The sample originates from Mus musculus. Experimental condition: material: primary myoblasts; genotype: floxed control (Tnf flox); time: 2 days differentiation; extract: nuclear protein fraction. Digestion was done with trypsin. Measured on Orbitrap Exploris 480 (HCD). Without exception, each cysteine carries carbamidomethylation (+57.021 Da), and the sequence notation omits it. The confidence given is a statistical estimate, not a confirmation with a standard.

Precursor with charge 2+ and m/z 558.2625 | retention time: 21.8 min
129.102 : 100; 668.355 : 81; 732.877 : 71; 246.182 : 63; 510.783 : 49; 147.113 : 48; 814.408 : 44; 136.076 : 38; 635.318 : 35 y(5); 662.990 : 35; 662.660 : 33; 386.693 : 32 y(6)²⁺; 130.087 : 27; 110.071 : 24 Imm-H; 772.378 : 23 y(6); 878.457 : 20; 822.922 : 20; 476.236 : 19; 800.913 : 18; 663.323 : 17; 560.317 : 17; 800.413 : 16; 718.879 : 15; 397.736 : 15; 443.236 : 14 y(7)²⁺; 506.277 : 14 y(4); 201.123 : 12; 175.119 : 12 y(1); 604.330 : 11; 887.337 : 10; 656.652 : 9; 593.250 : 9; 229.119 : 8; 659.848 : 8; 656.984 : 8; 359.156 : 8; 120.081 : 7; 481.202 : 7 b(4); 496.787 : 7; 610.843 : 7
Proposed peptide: DDLHESMLR
Confidence: 99%
Formula: C45H74N14O17S
Calculated monoisotopic mass: 1114.5077 Da
Precursor error: +2.5 ppm
Bond coverage: 5 of 8
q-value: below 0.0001
Species: Mus musculus
Precursor neutral mass: 1114.510 Da